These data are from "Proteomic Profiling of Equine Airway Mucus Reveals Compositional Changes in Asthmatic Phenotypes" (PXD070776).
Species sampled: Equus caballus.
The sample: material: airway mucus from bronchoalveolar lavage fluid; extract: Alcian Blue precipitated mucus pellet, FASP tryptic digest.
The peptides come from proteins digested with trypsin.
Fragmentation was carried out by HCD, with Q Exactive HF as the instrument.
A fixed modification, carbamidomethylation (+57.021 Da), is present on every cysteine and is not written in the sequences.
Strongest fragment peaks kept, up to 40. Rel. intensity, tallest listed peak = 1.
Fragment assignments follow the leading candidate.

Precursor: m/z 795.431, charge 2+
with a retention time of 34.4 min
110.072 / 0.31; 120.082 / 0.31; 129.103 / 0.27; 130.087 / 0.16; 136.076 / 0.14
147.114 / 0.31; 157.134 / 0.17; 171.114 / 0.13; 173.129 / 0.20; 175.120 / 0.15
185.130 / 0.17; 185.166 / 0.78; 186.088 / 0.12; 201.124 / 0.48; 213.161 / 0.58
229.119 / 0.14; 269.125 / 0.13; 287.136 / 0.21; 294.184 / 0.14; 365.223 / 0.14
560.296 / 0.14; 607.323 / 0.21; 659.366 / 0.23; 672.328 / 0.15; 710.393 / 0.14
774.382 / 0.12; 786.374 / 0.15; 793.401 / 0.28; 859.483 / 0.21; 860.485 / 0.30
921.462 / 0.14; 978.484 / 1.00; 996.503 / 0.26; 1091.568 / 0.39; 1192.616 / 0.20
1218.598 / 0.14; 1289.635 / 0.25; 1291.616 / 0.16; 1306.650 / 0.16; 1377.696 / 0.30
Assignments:
147.114	y1 +K
294.184	y2 +F
365.223	y3 +A
607.323	y5 +NQ
793.401	y6 +W
921.462	y7 +Q
978.484	y8 +G
1091.568	y9 +L
1192.616	y10 +T
1306.650	y11 +N
1377.696	y12 +A
213.161	b2 +LV
129.103	y1-H2O
130.087	y1-NH3
1289.635	y11-NH3
185.166	a2
171.114	int(VA)
186.088	int(AN)
269.125	int(ANT-H2O)
287.136	int(ANT)
120.082	imm. F
Candidate: LVANTLGQWNQAFK
Est. probability: 99%
Lower-ranked matches: none in contention
Theoretical neutral mass: 1588.8362 Da
Protein match: Polymeric immunoglobulin receptor (PIGR, A0A9L0T780)
Taxon: Equus caballus
Precursor neutral mass: 1588.847 Da
Peptide ends: one end was not made by the enzyme